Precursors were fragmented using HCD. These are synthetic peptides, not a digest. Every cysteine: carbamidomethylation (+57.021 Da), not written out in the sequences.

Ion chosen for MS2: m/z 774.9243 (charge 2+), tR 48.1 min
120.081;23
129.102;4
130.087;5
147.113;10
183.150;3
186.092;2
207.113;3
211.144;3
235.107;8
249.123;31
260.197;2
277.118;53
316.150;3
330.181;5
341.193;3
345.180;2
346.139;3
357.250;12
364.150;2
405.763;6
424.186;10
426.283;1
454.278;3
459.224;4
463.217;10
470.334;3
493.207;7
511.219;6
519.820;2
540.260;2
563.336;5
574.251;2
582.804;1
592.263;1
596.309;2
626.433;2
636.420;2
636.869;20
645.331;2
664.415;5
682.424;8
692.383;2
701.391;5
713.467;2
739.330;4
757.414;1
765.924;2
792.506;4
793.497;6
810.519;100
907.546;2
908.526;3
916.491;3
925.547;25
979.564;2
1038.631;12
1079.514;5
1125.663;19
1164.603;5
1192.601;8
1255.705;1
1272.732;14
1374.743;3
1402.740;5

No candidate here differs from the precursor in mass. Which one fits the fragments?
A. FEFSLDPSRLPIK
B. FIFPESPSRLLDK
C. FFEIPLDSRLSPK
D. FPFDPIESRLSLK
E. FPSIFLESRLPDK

Answer A: FEFSLDPSRLPIK.

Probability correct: 0.99
Fragment assignments: 120.081 is imm(F); 129.102 is y1-H2O; 130.087 is y1-NH3; 147.113 is y1; 183.150 is int LP-CO; 207.113 is int FS-CO; 211.144 is int LP; 235.107 is int FS; 249.123 is a2; 260.197 is y2; 277.118 is b2; 316.150 is int SLD; 341.193 is int PSR; 346.139 is int EFS-H2O; 357.250 is y3; 364.150 is int EFS; 405.763 is y7 2+; 424.186 is b3; 454.278 is int PSRL; 463.217 is int FSLD; 470.334 is y4; 493.207 is b4-H2O; 511.219 is b4; 519.820 is y9 2+; 540.260 is b9 2+; 563.336 is y10 2+; 626.433 is y5; 636.869 is y11 2+; 645.331 is b11 2+; 664.415 is int PSRLPI; 692.383 is y12-H2O 2+; 701.391 is y12 2+; 713.467 is y6; 739.330 is b6; 765.924 is p-H2O 2+; 792.506 is y7-H2O; 793.497 is y7-NH3; 810.519 is y7; 908.526 is y8-NH3; 925.547 is y8; 1038.631 is y9; 1079.514 is b9; 1125.663 is y10; 1164.603 is a10; 1192.601 is b10; 1255.705 is y11-NH3; 1272.732 is y11; 1374.743 is a12; 1402.740 is b12